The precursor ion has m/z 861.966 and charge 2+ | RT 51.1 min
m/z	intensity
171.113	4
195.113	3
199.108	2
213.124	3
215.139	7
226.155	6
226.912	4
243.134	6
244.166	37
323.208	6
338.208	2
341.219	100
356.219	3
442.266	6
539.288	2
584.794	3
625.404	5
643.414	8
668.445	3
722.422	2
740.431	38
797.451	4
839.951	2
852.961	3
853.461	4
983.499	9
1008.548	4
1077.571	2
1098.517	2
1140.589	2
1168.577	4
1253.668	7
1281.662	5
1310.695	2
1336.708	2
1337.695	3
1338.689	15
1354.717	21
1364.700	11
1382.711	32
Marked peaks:
171.11: internal TP-CO
195.11: internal PP
199.11: internal TP
215.14: a2+
226.16: y2-H2O+
243.13: b2+
244.17: y2+
323.21: y3-H2O+
338.21: b3-H2O+
341.22: y3+
356.22: b3+
442.27: y4+
584.79: b10++
625.40: b5+
722.42: b6-H2O+
740.43: b6+
797.45: b7+
852.96: prec-H2O++
853.46: prec-H2O++ isotope
983.50: y9+
1008.55: b9+
1098.52: y10+
1140.59: a10+
1168.58: b10+
1253.67: a11+
1281.66: b11+
1354.72: a12+
1364.70: b12-H2O+
1382.71: b12+
Peptide candidates:
1. EILLRDGPNC(cam)LTPPK (0.99)
Mods: carbamidomethylation on C10 | Formula: C75H127N21O23S | Monoisotopic mass: 1721.9134 Da | Intensity explained: 88% | Bonds covered: 10 of 14 | Observed mass: 1721.917 Da | Residues whose order the peaks leave open: E1-I2, L4-R5, P8-N9, P14-K15

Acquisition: Species sampled: Doryteuthis pealeii. Proteins were digested with trypsin. Measured on Orbitrap Exploris 480 (HCD).